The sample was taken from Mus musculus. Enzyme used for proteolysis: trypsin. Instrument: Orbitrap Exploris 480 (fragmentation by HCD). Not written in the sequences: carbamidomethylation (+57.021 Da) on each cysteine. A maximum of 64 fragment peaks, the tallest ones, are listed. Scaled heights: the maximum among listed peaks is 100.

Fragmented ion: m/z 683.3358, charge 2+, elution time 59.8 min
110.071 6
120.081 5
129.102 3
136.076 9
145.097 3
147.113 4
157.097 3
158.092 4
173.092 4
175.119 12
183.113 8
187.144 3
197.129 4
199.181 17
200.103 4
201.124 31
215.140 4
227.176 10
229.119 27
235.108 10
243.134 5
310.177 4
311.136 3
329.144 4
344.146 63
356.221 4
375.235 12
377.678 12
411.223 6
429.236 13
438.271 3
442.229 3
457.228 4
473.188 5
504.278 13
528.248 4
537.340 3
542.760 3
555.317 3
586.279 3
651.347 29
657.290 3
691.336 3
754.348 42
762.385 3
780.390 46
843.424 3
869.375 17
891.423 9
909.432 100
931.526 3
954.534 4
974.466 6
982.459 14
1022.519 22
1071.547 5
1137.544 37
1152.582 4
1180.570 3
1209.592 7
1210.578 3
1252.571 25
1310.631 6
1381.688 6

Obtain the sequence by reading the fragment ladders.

The precursor is at m/z 683.3358, its charge is 2+, and its neutral mass is 1364.657 Da.

y ladder (C-terminus first), start = water + proton (19.018):
y1 175.119: +156.101 = R
y3 375.235: +200.116 = possibly L/I + S, or T + V
y4 504.278: +129.043 = E
y5 651.347: +147.069 = F
y6 780.390: +129.043 = E
y7 909.432: +129.042 = E
y8 1022.519: +113.087 = L/I
y9 1137.544: +115.025 = D
y10 1252.571: +115.027 = D
Mass difference, last y ion to MH+: 113.09 = L/I

b ions in order from the N-terminus, measured from a proton (1.007):
b2 229.119: +228.112 = possibly D + L/I, or E + V, or M + P
b3 344.146: +115.027 = D
b4 457.228: +113.082 = L/I
b5 586.279: +129.051 = E

From these steps alone: LDDLEEFE(200.116 Da)R. L stands for leucine or isoleucine, which have the same mass.

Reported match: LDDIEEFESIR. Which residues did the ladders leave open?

200.116: SI, 200.116 by calculation
Calculated mass 1364.646 Da; observed 1364.657 Da.

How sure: 90%
Peaks accounted for: 909.432 is y7; 344.146 is b3; 780.390 is y6; 1137.544 is y9; 201.124 is a2; 651.347 is y5; 229.119 is b2; 1252.571 is y10; 1022.519 is y8; 429.236 is a4; 504.278 is y4; 175.119 is y1; 375.235 is y3; 891.423 is y7-H2O; 120.081 is Imm-F; 473.188 is int(DDIE); 243.134 is int(IE); 457.228 is b4; 215.140 is int(IE-CO); 158.092 is y1-NH3; 762.385 is y6-H2O; 586.279 is b5